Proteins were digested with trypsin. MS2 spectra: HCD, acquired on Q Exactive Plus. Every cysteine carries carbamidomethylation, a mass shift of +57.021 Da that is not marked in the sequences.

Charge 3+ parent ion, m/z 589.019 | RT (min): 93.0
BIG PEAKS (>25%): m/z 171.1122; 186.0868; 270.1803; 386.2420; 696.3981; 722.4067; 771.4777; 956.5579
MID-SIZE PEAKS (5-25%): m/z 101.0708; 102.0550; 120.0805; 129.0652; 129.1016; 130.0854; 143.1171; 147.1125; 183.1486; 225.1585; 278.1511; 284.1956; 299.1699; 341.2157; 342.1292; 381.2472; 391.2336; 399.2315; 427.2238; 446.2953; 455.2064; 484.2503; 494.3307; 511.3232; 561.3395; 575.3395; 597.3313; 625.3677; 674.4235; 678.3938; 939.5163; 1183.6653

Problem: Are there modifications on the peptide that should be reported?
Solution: No modifications to list.

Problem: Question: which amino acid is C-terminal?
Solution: Lysine (K)

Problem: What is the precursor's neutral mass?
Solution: With 1.00728 as the proton mass, (m/z − 1.00728) × 3 = 1764.035 Da.

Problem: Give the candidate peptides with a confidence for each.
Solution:
- VAVLGAAGGIGQPLGLLMK (near certain, 99%)

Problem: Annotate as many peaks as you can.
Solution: imm. Q (101.0708) | GA internal (129.0652) | y1-H2O (129.1016) | y1-NH3 (130.0854) | a2 (143.1171) | y1 (147.1125) | b2 (171.1122) | GQ internal (186.0868) | b3 (270.1803) | y2 (278.1511) | AVL internal (284.1956) | IGQ internal (299.1699) | AVLG internal (341.2157) | PLGL internal (381.2472) | y7++ (386.2420) | y3 (391.2336) | PLGLL internal (494.3307) | b6 (511.3232) | y5 (561.3395) | PLGLLM internal (625.3677) | y6 (674.4235) | b9-H2O (678.3938) | b9 (696.3981) | y7 (771.4777) | y9 (956.5579)

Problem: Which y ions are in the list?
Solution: y1, y2, y3, y5, y6, y7 and y9.

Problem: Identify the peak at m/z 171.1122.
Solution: That peak, m/z 171.1122, is b2: the first 2 residues (VA), charge 1+.

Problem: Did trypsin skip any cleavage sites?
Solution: None were missed.